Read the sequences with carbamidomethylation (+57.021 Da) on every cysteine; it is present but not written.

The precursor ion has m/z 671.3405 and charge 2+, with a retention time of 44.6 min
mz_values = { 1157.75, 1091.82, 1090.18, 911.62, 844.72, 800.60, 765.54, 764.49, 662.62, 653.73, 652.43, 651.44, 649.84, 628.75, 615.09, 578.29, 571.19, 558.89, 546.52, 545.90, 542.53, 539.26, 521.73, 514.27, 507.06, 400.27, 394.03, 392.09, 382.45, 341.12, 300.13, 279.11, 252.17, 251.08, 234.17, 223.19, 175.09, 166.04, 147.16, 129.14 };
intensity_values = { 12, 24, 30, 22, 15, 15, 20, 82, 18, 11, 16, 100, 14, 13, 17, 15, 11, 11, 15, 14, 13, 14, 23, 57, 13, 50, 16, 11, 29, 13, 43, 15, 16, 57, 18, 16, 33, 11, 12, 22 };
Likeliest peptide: LADMFLHNPQR 99%
Modifications: none
Molecular formula: C59H92N18O16S
Error: +0.4 ppm
Bonds covered: 9 of 10
Peaks accounted for: 175.09 [y1], 400.27 [y3], 514.27 [y4], 651.44 [y5], 764.49 [y6], 911.62 [y7], 521.73 [y8++], 1157.75 [y9], 615.09 [y10++], 300.13 [b3], 578.29 [b5], 662.62 [precursor-H2O++], 652.43 [y5 13C], 765.54 [y6 13C]

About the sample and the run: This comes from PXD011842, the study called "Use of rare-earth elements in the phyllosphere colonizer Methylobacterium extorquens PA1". The origin of the sample is Methylorubrum extorquens PA1. Experimental condition: strain: PA1; material: bacterial cells. Digestion: trypsin. Measured on Orbitrap Fusion (HCD). Fragment m/z values are accurate only to about 0.5.